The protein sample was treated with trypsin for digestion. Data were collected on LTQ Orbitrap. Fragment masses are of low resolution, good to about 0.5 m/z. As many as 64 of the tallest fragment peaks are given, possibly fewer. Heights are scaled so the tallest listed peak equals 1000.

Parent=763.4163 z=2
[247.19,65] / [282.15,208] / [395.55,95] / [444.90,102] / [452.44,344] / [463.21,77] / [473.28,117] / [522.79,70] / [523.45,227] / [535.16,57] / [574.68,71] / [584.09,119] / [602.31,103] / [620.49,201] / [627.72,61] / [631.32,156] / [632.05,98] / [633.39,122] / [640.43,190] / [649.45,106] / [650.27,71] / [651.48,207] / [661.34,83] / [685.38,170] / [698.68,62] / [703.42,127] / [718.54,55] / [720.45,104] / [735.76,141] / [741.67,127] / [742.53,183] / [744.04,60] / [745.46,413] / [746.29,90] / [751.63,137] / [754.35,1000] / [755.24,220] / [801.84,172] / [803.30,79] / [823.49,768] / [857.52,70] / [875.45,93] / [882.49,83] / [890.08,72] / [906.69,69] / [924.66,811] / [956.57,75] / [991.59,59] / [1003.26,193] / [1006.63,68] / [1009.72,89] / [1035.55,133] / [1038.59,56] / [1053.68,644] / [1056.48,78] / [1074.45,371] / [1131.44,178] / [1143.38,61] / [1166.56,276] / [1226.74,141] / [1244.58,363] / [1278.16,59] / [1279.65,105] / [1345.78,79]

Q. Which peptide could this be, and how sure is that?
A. FVLLETGDQAGITR(+6), confident

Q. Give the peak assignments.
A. 754.35 -> prec-H2O(2+) | 924.66 -> y9 | 823.49 -> y8 | 1053.68 -> y10 | 1074.45 -> b10 | 1244.58 -> b12 | 452.44 -> y4 | 1166.56 -> y11 | 523.45 -> y5 | 282.15 -> y2 | 651.48 -> y6 | 640.43 -> y12(2+) | 742.53 -> b7-H2O | 1131.44 -> b11 | 685.38 -> b6-H2O | 1226.74 -> b12-H2O | 1035.55 -> y10-H2O | 703.42 -> b6 | 633.39 -> y6-H2O | 584.09 -> y11(2+) | 473.28 -> b4 | 1279.65 -> y12 | 602.31 -> b5 | 875.45 -> b8 | 1345.78 -> b13 | 1056.48 -> b10-H2O | 857.52 -> b8-H2O | 247.19 -> b2

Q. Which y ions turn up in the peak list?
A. y2, y4, y5, y6, y8, y9, y10, y11 and y12.

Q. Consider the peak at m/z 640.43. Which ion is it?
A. Ion: y12(2+). m/z: 640.43. Corresponds to the last 12 residues (LLETGDQAGITR), charge 2+.

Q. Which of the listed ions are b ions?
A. b2, b4, b5, b6, b8, b10, b11, b12 and b13.